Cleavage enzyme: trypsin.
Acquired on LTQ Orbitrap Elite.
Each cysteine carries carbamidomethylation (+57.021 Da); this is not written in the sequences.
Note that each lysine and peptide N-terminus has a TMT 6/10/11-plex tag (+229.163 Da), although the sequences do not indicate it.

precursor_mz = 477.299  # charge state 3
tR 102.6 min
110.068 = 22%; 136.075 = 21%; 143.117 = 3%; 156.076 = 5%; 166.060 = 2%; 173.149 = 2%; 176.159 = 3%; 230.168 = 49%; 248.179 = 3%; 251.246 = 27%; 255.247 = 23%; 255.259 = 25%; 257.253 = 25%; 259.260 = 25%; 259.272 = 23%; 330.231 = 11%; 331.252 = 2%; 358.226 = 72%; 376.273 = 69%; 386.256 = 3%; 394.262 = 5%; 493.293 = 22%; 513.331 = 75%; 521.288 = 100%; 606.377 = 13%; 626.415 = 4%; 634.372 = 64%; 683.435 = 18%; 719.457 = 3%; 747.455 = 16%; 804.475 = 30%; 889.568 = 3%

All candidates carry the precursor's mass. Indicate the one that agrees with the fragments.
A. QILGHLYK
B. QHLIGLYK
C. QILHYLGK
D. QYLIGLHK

Answer: D
Tally of matched b and y ions: 2 for A, 2 for B, 2 for C and 9 for D.

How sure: 0.99
Marked peaks: immonium Y 136.075; tag ion 230.168; a1 330.231; b1 358.226; y1 376.273; a2 493.293; y2 513.331; b2 521.288; a3 606.377; y3 626.415; b3 634.372; y4 683.435; a4 719.457; b4 747.455; b5 804.475